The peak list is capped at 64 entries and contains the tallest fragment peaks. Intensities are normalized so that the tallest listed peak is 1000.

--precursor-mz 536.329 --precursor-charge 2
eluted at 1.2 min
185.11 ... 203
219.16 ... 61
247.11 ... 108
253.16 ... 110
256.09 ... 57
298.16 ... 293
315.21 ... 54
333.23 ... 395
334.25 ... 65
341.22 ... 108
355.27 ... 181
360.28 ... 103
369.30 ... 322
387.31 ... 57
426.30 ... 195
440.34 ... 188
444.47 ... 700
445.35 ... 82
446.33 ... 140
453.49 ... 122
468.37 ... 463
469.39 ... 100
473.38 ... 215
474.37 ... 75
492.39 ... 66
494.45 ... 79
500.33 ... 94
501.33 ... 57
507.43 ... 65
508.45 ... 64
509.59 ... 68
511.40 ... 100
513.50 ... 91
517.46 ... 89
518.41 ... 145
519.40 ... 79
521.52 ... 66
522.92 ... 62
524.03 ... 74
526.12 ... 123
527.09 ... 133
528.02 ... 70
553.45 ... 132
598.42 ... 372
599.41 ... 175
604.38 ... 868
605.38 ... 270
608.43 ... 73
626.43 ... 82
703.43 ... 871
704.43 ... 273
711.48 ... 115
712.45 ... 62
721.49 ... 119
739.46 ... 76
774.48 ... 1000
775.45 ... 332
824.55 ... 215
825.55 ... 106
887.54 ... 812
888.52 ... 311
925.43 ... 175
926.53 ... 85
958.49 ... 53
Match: LAIAVASIWK
Estimated probability: 99%
Alternatives: none
Matched intensity: 69%; Stretches of unproven order: A6-S7
Peak identities: [(185.11, "b2"), (298.16, "b3"), (315.21, "y2-H2O"), (333.23, "y2"), (341.22, "a4"), (369.30, "b4"), (440.34, "a5"), (444.47, "y8++"), (446.33, "y3"), (468.37, "b5"), (469.39, "b5 iso1"), (511.40, "a6"), (604.38, "y5"), (605.38, "y5 iso1"), (608.43, "b7-H2O"), (626.43, "b7"), (703.43, "y6"), (704.43, "y6 iso1"), (711.48, "a8"), (721.49, "b8-H2O"), (739.46, "b8"), (774.48, "y7"), (775.45, "y7 iso1"), (887.54, "y8"), (888.52, "y8 iso1"), (925.43, "b9"), (926.53, "b9 iso1"), (958.49, "y9")]

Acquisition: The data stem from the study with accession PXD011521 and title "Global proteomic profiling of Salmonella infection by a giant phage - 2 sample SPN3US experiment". The peptides come from proteins digested with trypsin. Tandem mass spectra were obtained on LTQ Orbitrap Velos. Fragment tolerance: 0.5 m/z.